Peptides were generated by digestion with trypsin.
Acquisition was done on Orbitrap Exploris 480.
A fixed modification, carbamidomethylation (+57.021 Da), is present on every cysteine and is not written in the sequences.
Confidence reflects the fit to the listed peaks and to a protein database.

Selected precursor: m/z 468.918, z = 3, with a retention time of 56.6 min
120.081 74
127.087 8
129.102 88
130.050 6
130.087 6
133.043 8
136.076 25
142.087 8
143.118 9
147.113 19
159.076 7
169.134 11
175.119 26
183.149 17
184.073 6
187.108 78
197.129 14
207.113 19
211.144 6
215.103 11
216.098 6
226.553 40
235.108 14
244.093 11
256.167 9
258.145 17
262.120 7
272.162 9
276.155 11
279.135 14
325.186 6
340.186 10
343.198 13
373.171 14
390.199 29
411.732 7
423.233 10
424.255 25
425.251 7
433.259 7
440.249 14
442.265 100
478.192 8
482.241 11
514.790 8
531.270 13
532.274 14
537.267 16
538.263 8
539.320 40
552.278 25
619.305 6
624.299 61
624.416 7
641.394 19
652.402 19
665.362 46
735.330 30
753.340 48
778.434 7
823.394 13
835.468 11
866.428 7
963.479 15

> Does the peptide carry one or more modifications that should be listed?
No modifications to list.

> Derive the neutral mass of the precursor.
The expression (m/z − 1.00728) × 3 evaluates to 1403.732 Da.

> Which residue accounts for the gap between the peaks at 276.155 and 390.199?
The residue mass of asparagine (N) is 114.043, which matches the gap of 114.044.

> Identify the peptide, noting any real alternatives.
DVKVPLESFNEK (99%)

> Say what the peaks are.
120.081 [imm. F], 129.102 [y1-H2O+], 130.087 [y1-NH3+], 147.113 [y1+], 169.134 [int(VP-CO)], 183.149 [int(PL-CO)], 187.108 [a2+], 197.129 [int(VP)], 207.113 [int(SF-CO)], 211.144 [int(PL)], 215.103 [b2+], 216.098 [int(NE-CO)], 235.108 [int(SF)], 244.093 [int(NE)], 258.145 [y2-H2O+], 262.120 [int(FN)], 276.155 [y2+], 325.186 [b3-H2O+], 340.186 [int(PLE)], 343.198 [b3+], 373.171 [y3-NH3+], 390.199 [y3+], 424.255 [b4-H2O+], 442.265 [b4+], 478.192 [int(ESFN)], 482.241 [y8++], 537.267 [y4+], 539.320 [b5+], 624.299 [y5+], 652.402 [b6+], 735.330 [y6-H2O+], 753.340 [y6+], 866.428 [y7+], 963.479 [y8+]

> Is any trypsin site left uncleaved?
missed=1; after K3.

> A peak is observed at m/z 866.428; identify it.
The peak at m/z 866.428 comes from y7+, that is, the last 7 residues (LESFNEK), charge 1+.

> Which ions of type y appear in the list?
y1, y2, y3, y4, y5, y6, y7 and y8.